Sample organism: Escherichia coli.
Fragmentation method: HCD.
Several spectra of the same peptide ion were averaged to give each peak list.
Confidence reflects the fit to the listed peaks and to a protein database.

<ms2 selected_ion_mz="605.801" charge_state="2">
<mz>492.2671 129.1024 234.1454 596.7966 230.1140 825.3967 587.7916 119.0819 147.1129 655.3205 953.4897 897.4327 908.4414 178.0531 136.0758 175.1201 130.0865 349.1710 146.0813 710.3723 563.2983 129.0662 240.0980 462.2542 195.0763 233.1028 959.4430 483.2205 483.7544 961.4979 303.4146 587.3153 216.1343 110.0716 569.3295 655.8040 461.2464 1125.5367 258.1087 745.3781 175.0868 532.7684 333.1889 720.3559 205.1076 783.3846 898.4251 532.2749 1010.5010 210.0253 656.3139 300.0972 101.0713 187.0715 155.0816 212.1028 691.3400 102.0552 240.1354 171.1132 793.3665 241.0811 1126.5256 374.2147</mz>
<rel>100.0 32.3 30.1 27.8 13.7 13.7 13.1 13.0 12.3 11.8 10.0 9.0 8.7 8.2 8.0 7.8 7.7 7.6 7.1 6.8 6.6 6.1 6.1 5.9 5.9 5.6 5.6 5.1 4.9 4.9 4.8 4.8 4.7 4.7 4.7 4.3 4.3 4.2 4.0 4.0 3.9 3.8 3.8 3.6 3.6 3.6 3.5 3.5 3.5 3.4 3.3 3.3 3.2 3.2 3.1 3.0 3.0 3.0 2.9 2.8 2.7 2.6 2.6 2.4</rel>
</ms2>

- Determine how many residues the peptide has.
  It contains 10 residues.

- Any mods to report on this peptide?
  No modifications to list.

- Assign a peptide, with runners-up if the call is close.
  EQKDFTIDSK
Chance of being right: 0.99
Close rivals: none found

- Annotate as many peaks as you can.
  129.1024 [y1-H2O], 234.1454 [y2], 596.7966 [parent-H2O++], 230.1140 [a2], 825.3967 [y7], 147.1129 [y1], 953.4897 [y8], 130.0865 [y1-NH3], 349.1710 [y3], 710.3723 [y6], 563.2983 [y5], 240.0980 [b2-H2O], 462.2542 [y4], 959.4430 [b8-H2O], 483.2205 [b4-H2O], 216.1343 [y2-H2O], 258.1087 [b2], 532.7684 [y9-H2O++ isotope], 532.2749 [y9-H2O++], 101.0713 [immonium Q], 102.0552 [a1], 241.0811 [b2-NH3]

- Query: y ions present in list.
  y1, y2, y3, y4, y5, y6, y7 and y8.

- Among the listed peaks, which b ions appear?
  b2.